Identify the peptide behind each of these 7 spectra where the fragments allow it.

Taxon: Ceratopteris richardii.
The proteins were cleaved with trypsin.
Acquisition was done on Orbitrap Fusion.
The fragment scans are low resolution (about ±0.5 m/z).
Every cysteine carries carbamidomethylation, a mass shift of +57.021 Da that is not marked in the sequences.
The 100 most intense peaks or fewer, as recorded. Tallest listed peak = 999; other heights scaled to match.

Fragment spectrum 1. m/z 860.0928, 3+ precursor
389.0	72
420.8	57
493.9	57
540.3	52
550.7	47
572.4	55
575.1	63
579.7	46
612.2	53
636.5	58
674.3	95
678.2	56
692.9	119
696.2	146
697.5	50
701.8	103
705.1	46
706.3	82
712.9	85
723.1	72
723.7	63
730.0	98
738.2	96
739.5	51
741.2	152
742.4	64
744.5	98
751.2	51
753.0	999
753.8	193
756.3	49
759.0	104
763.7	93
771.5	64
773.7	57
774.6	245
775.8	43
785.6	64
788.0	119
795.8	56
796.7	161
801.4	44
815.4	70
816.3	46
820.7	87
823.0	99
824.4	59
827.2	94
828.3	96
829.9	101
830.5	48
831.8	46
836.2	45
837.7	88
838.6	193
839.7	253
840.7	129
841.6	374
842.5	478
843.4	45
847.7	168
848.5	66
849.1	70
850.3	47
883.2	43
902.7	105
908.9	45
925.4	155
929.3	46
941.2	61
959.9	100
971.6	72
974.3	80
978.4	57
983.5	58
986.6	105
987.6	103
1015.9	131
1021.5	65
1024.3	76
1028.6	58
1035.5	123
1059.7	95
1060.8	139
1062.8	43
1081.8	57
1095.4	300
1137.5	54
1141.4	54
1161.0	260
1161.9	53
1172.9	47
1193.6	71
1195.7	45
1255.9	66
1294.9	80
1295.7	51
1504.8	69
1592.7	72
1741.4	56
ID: no peptide assigned
Neutral mass: 2577.257 Da

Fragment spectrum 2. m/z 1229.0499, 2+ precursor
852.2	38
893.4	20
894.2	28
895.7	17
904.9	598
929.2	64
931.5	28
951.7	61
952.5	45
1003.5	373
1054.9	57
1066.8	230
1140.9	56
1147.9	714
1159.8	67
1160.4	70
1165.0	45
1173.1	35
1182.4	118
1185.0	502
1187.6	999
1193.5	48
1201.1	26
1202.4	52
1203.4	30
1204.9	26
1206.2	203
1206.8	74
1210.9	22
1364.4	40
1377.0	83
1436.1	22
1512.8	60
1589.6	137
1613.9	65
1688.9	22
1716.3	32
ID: unidentified
Neutral mass: 2456.085 Da

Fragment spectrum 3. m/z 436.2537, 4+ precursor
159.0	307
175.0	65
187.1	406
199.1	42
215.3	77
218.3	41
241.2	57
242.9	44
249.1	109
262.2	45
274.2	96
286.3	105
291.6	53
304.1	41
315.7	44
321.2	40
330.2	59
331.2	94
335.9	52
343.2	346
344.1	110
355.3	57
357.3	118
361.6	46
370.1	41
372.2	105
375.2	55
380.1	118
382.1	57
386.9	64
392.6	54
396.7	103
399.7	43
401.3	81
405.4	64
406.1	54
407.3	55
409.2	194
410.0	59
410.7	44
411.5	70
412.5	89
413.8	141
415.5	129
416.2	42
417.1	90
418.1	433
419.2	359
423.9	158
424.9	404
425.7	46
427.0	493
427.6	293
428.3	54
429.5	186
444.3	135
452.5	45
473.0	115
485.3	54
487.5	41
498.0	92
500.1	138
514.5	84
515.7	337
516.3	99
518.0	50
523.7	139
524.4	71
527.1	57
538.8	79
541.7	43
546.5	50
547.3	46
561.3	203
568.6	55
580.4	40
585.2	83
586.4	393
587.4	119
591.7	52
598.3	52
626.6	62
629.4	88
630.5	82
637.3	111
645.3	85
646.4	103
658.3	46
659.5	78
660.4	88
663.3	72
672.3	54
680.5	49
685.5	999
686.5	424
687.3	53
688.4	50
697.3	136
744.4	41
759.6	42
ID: no confident match
Neutral mass: 1740.986 Da

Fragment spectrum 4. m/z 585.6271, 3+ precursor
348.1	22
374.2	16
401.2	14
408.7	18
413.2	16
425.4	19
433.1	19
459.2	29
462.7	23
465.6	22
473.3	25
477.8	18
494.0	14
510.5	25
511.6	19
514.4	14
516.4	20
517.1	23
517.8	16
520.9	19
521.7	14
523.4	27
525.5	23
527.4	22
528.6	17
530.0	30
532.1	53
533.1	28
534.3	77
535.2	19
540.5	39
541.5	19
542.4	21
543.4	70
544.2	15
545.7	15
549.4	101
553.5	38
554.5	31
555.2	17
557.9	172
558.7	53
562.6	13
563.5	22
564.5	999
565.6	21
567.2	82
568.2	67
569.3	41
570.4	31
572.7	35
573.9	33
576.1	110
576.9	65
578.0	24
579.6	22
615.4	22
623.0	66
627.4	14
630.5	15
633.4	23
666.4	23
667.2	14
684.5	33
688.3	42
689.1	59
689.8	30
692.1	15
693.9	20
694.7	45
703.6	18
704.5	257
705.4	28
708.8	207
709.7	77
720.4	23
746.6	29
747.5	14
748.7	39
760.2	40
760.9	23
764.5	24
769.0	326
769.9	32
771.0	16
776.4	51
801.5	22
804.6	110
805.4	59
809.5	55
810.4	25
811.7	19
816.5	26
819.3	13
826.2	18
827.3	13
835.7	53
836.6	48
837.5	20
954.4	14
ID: M(ox)AEYADELWELLKK, moderate, 65% or something unlisted, very weak, 35%
Neutral mass: 1753.859 Da
Fragment ions:
816.5,y6
704.5,y11 2+
769.0,y12 2+
804.6,y13 2+
348.1,b3

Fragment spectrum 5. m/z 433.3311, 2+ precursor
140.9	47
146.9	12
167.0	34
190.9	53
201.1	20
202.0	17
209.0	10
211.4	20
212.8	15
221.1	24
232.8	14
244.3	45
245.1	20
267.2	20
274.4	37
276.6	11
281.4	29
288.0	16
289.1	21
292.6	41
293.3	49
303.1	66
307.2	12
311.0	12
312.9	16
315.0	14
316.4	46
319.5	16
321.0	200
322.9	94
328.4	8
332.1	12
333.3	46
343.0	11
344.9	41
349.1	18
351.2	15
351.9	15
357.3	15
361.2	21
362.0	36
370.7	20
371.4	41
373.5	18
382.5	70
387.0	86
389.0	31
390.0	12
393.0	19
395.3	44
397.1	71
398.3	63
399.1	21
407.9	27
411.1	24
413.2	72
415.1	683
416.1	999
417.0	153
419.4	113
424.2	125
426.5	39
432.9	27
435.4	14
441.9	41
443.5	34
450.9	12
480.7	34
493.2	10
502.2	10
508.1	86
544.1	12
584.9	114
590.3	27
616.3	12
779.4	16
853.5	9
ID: unassigned
Neutral mass: 864.648 Da

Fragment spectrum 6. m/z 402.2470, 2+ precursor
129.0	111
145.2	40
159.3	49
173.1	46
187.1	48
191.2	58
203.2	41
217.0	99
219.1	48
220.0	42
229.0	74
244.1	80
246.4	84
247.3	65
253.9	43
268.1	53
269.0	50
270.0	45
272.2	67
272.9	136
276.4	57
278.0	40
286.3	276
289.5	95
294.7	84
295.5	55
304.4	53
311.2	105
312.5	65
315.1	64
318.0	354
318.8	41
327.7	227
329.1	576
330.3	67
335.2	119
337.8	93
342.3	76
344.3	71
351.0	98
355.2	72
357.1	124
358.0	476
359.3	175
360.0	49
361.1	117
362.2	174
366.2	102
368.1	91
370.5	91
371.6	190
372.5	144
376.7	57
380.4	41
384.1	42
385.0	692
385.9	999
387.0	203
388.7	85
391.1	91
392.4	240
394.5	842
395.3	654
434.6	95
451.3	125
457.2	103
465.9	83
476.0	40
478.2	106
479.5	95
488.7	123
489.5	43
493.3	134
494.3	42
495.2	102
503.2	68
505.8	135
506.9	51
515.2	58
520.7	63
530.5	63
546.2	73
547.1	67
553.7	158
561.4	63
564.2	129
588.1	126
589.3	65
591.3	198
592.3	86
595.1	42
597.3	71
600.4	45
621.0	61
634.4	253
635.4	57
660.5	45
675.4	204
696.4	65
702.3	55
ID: unidentified
Neutral mass: 802.479 Da

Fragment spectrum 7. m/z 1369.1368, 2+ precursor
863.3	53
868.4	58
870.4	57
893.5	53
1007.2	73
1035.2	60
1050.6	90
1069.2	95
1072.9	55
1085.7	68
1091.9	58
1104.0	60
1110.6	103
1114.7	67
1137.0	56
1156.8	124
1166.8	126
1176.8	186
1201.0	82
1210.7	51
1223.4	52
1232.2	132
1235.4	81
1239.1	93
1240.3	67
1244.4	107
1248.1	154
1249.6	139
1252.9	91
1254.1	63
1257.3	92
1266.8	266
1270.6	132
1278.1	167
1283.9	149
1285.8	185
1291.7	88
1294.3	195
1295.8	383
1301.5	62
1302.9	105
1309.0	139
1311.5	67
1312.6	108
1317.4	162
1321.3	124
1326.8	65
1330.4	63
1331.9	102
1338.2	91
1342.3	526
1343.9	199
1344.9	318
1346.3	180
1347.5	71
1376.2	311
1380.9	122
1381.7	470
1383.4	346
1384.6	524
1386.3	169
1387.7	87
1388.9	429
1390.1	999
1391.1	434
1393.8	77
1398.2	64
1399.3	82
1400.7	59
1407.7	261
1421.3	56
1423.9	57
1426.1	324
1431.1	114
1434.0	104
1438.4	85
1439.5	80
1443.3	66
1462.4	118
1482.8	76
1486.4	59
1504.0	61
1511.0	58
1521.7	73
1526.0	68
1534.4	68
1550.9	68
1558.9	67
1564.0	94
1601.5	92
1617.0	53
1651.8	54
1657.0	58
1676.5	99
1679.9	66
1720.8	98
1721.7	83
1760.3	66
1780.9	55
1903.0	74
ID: not identified
Neutral mass: 2736.259 Da